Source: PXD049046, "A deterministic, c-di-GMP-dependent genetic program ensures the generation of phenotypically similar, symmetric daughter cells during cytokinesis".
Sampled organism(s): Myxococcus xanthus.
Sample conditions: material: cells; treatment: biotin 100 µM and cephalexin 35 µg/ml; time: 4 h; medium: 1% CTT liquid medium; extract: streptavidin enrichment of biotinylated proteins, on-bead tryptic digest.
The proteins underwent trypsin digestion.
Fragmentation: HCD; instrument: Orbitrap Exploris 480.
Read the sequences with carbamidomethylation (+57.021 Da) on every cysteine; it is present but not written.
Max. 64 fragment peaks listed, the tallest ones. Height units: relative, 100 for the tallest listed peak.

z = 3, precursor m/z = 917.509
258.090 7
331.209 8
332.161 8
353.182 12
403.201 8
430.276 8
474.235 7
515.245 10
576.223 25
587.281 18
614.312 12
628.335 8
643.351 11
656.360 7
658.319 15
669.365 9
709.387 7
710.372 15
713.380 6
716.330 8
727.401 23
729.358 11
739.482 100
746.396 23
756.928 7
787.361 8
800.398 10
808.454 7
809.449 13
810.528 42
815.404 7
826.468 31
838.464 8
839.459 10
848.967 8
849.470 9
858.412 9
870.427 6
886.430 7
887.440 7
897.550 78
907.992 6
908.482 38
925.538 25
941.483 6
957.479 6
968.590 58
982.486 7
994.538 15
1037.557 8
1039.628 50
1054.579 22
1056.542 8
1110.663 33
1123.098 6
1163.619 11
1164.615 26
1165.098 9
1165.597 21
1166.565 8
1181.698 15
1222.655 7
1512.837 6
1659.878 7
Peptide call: VIVNTEAVVEPSPAYAAAASAPVIVVGR [firm, 99%]
Modifications: none | Elemental formula: C124H204N32O38 | Calculated monoisotopic mass: 2749.5014 Da | Matched intensity: 61% | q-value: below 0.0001 | Precursor neutral mass: 2749.505 Da | Order not fixed by the main ion series: V1-E6, P11-S12, P13-Y15, P22-I24, V26-R28
Interpreted peaks:
258.090 7 ?
331.209 8 y3
332.161 8 int PAY
353.182 12 int PSPA
403.201 8 int PAYA
430.276 8 y4
474.235 7 int PAYAA
515.245 10 ?
576.223 25 ?
587.281 18 int PSPAYA
614.312 12 ?
628.335 8 ?
643.351 11 ?
656.360 7 b6
658.319 15 ?
669.365 9 ?
709.387 7 b7-H2O
710.372 15 b7-NH3
713.380 6 ?
716.330 8 ?
727.401 23 b7
729.358 11 ?
739.482 100 y7
746.396 23 ?
756.928 7 y16 2+
787.361 8 ?
800.398 10 ?
808.454 7 b8-H2O
809.449 13 b8-NH3
810.528 42 y8
815.404 7 ?
826.468 31 b8
838.464 8 ?
839.459 10 ?
848.967 8 y18 2+
849.470 9 y18 2+ isotope
858.412 9 ?
870.427 6 ?
886.430 7 ?
887.440 7 ?
897.550 78 y9
907.992 6 ?
908.482 38 ?
925.538 25 b9
941.483 6 ?
957.479 6 ?
968.590 58 y10
982.486 7 ?
994.538 15 ?
1037.557 8 b10-NH3
1039.628 50 y11
1054.579 22 b10
1056.542 8 ?
1110.663 33 y12
1123.098 6 ?
1163.619 11 ?
1164.615 26 ?
1165.098 9 ?
1165.597 21 ?
1166.565 8 ?
1181.698 15 y13
1222.655 7 ?
1512.837 6 y16
1659.878 7 ?